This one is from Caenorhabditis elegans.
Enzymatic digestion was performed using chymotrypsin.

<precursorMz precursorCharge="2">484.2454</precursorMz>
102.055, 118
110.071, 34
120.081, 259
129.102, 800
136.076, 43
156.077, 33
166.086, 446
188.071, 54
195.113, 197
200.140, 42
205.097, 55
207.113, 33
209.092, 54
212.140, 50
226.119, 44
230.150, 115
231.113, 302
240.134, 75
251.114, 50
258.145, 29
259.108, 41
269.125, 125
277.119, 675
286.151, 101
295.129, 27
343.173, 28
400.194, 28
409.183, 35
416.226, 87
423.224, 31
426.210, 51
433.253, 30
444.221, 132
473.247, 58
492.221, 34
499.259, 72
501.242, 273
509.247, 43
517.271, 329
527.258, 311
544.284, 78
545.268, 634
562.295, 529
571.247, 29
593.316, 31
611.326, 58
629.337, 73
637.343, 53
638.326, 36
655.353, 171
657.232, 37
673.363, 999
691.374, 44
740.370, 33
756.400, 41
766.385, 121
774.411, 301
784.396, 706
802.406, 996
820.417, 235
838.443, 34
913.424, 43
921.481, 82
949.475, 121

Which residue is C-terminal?
Phenylalanine, F.

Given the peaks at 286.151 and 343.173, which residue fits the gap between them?
The gap equals 57.022 and corresponds to glycine (G), which has a residue mass of 57.021.

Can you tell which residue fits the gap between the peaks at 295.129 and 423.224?
A difference of 128.095 is observed; it matches lysine (K), residue mass 128.095.

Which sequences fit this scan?
ERGTTKEF (99%)

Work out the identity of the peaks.
166.086 (y1); 295.129 (y2); 423.224 (y3); 838.443 (y7); 286.151 (b2); 343.173 (b3); 444.221 (b4); 545.268 (b5); 673.363 (b6); 802.406 (b7); 277.119 (y2-H2O); 269.125 (b2-NH3); 426.210 (b4-H2O); 527.258 (b5-H2O); 655.353 (b6-H2O); 784.396 (b7-H2O); 102.055 (a1); 416.226 (a4); 517.271 (a5); 774.411 (a7); 212.140 (internal TK-H2O); 230.150 (internal TK); 240.134 (internal KE-H2O); 258.145 (internal KE); 120.081 (F immonium)

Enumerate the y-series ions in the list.
y1, y2, y3 and y7.

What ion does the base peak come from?
The signal at m/z 673.363 corresponds to b6, namely the first 6 residues (ERGTTK), charge 1+.

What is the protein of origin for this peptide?
Rab GDP dissociation inhibitor (gdi-1, Q2V4S2), residues 438 to 445.